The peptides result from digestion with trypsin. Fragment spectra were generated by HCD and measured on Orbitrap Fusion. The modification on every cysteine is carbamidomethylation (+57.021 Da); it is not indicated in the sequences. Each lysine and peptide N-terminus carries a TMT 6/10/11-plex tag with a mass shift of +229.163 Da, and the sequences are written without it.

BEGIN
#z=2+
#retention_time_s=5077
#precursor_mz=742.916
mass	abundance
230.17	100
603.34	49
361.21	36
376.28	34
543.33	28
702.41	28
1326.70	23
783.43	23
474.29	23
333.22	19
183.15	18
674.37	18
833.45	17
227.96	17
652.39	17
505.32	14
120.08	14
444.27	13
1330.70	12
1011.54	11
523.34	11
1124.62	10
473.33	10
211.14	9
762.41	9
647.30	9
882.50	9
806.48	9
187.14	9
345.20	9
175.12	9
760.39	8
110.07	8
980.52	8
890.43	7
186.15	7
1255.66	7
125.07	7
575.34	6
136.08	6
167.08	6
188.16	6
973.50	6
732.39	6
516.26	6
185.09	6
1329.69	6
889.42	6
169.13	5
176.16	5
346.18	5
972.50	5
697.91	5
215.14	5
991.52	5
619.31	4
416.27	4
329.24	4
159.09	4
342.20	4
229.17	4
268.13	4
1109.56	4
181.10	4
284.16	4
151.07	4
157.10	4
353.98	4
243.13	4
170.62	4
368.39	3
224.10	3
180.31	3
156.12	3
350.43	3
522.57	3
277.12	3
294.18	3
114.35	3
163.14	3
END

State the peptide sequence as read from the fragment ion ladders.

In neutral form, the 2+ precursor at m/z 742.916 has a mass of 1483.817 Da.

Stepping through the y ions from the C-terminus, beginning from water plus a proton (19.018):
y1 376.28: +357.26 = K(+229.16)
y2 505.32: +129.04 = E
y3 652.39: +147.07 = F
y4 783.43: +131.04 = M
y5 882.50: +99.07 = V
y6 1011.54: +129.04 = E
y7 1124.62: +113.08 = L/I
From the last y ion to the whole peptide (MH+): 360.20 = M with the terminal +229.16

b ladder as read from the N-terminus, with a proton (1.007) as the base:
b1 361.21: +360.20 = M with the terminal +229.16
b2 474.29: +113.08 = L/I
b3 603.34: +129.05 = E
b4 702.41: +99.07 = V
b5 833.45: +131.04 = M
b6 980.52: +147.07 = F
b7 1109.56: +129.04 = E
Gap between the last b ion and the whole peptide (MH+, less water): 357.25 = K(+229.16)

The peptide comes out as MIEVMFEK, calculated mass 1483.818 Da. The masses do not tell L from I, so that choice is not read from the ladders.

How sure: near certain
Peak annotations:
120.08 immonium F
230.17 tag ion
333.22 a(1)
342.20 internal IEV
361.21 b(1)
376.28 y(1)
474.29 b(2)
505.32 y(2)
575.34 a(3)
603.34 b(3)
652.39 y(3)
702.41 b(4)
783.43 y(4)
833.45 b(5)
882.50 y(5)
980.52 b(6)
1011.54 y(6)
1109.56 b(7)
1124.62 y(7)